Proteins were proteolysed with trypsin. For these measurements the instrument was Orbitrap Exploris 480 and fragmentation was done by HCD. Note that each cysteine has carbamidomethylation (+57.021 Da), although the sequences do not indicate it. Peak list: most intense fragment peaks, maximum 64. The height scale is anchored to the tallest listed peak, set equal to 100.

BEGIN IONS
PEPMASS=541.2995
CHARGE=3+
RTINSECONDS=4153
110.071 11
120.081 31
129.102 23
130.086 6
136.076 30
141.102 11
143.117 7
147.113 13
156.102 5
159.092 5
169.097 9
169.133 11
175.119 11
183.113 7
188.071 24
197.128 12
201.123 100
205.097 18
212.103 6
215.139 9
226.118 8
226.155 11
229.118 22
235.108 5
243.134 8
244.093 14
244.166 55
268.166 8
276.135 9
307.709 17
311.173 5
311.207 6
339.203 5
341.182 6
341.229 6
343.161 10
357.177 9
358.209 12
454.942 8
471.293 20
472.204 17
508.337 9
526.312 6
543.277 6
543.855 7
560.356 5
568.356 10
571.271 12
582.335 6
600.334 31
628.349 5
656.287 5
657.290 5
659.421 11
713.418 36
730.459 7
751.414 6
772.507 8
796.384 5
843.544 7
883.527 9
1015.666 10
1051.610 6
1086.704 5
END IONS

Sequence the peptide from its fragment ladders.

The precursor has m/z 541.2995 and charge 3+, which gives a neutral mass of 1620.877 Da.

Stepping through the y ions from the C-terminus, beginning from water plus a proton (19.018):
y1 147.113: +128.095 = K
y2 244.166: +97.053 = P
y3 358.209: +114.043 = N
y4 471.293: +113.084 = L/I
y5 600.334: +129.041 = E
y6 713.418: +113.084 = L/I
y8 883.527: +170.109 = perhaps A + V, or G + L/I (order unknown)
y10 1051.610: +168.083 = perhaps A + P (order unknown)
Interval from the last y ion to the full peptide (MH+): 570.27 = a stretch that the mass alone does not identify

b ions read from the N-terminal end; the starting point is a proton (1.007):
b2 229.118: +228.111 = perhaps D + L/I, or E + V, or M + P (order unknown)
b3 357.177: +128.059 = Q
b4 472.204: +115.027 = D
b5 571.271: +99.067 = V
b ion 796.384: +225.113 = perhaps P + Q (order unknown)

Given the precursor mass, the b ion at 796.384 and the y ion at 883.527 break bonds that are 57.02 apart: G
Given the precursor mass, the b ion at 796.384 and the y ion at 713.418 break bonds that are 113.09 apart: L/I

So far the sequence reads (228.111 Da)QDV(168.083 Da)GLLELNPK, with masses in place of the unread parts. Mass does not tell L from I, so L stands for either.

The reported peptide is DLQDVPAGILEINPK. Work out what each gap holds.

DL accounts for the 228.111 gap (calc. 228.111).
PA accounts for the 168.083 gap (calc. 168.090).
Peptide mass: 1620.872 Da (calculated).

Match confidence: almost certain, 99%
Assignments: 147.11 -> y1 +K | 244.17 -> y2 +P | 358.21 -> y3 +N | 471.29 -> y4 +I | 600.33 -> y5 +E | 713.42 -> y6 +L | 883.53 -> y8 +GI | 1051.61 -> y10 +PA | 526.31 -> y10²⁺ | 229.12 -> b2 +DL | 357.18 -> b3 +Q | 472.20 -> b4 +D | 571.27 -> b5 +V | 796.38 -> b8 +PAG | 129.10 -> y1-H2O | 130.09 -> y1-NH3 | 226.16 -> y2-H2O | 341.18 -> y3-NH3 | 201.12 -> a2 | 543.28 -> a5 | 141.10 -> internal PA-CO | 169.10 -> internal PA | 169.13 -> internal VP-CO | 197.13 -> internal VP | 212.10 -> internal NP | 215.14 -> internal LE-CO | 226.12 -> internal PAG | 243.13 -> internal LE | 244.09 -> internal QD | 268.17 -> internal VPA | 339.20 -> internal PAGI | 343.16 -> internal QDV